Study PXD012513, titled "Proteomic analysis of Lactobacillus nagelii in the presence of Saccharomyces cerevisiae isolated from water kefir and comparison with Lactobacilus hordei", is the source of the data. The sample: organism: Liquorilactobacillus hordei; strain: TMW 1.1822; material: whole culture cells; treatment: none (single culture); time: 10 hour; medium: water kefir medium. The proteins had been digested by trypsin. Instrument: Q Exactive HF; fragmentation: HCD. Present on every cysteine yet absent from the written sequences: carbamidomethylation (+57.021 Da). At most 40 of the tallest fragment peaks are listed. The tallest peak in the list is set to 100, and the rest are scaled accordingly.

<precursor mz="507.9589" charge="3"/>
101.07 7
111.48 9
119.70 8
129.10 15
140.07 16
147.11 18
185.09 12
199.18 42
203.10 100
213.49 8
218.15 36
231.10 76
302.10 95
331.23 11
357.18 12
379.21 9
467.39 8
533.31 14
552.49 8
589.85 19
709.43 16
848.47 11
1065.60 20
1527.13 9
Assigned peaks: 147.11 is y1 +K, 218.15 is y2 +A, 331.23 is y3 +L, 709.43 is y6 +HQI, 1065.60 is y9 +NEL, 533.31 is y9++, 589.85 is y10++ +I, 231.10 is b2 +TE, 129.10 is y1-H2O, 203.10 is a2, 357.18 is int. INE, 379.21 is int. LHQ, 101.07 is immonium Q
Likeliest peptide: TEIINELHQILAK (high)
Molecular formula: C68H116N18O21; Calculated monoisotopic mass: 1520.8562 Da; Precursor error: -0.9 ppm; Matched intensity: 61%; Backbone bonds with an ion: 7 of 12; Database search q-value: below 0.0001; Source protein: 5-methyltetrahydropteroyltriglutamate--homocysteine methyltransferase (metE, A0A3S6QP31); Location: 697-709; Organism: Liquorilactobacillus hordei; Order taken from the database: T1-E2, N5-L7, H8-I10